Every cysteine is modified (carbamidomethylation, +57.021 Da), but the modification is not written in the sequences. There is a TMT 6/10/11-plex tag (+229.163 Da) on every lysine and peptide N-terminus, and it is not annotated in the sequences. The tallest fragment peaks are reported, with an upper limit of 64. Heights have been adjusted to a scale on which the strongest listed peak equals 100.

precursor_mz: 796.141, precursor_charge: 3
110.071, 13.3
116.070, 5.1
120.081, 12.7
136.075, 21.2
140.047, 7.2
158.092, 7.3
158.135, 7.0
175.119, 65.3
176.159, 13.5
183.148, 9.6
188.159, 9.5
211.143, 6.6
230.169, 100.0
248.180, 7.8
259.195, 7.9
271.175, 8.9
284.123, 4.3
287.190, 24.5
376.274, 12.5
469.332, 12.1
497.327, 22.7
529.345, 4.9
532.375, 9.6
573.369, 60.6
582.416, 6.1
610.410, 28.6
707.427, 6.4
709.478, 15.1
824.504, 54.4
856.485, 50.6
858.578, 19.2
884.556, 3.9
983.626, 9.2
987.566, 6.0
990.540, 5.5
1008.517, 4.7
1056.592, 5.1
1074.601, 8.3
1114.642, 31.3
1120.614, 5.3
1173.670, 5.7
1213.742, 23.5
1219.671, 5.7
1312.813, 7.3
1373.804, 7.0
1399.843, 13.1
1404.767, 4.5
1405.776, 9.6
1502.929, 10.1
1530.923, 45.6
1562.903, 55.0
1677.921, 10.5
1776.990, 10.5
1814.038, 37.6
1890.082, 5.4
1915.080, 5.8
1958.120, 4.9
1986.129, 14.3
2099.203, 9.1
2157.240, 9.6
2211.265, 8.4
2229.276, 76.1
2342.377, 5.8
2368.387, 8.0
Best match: GPIIVDYSVKPADTALLR (0.99)
PTMs: only the fixed ones
Calculated monoisotopic mass: 2385.4037 Da
Intensity explained: 71%
Cleavages seen: 14 of 17
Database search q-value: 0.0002
Protein match: EF-hand domain-containing protein (NEMVEDRAFT_v1g184535, A7S1I1)
Location: 27-44
Organism: Nematostella vectensis
Precursor neutral mass: 2385.401 Da
Ions assigned: 175.119 [y1] | 573.369 [y5] | 856.485 [y8] | 1213.742 [y9] | 1312.813 [y10] | 1399.843 [y11] | 1562.903 [y12] | 1677.921 [y13] | 1776.990 [y14] | 1890.082 [y15] | 287.190 [b1] | 497.327 [b3] | 610.410 [b4] | 709.478 [b5] | 824.504 [b6] | 987.566 [b7] | 1074.601 [b8] | 1173.670 [b9] | 1530.923 [b10] | 1814.038 [b13] | 1915.080 [b14] | 1986.129 [b15] | 2099.203 [b16] | 158.092 [y1-NH3] | 271.175 [y2-NH3] | 1056.592 [b8-H2O] | 259.195 [a1] | 469.332 [a3] | 582.416 [a4] | 1502.929 [a10] | 1958.120 [a15] | 183.148 [int(PI-CO)] | 211.143 [int(PI)] | 284.123 [int(PAD)] | 707.427 [int(YSVK)] | 136.075 [imm(Y)] | 230.169 [cleaved tag]

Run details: The analysed material came from Nematostella vectensis. Sample conditions: material: decellularized mesoglea (extracellular matrix). Digestion was done with trypsin. Instrument for these spectra: Q Exactive.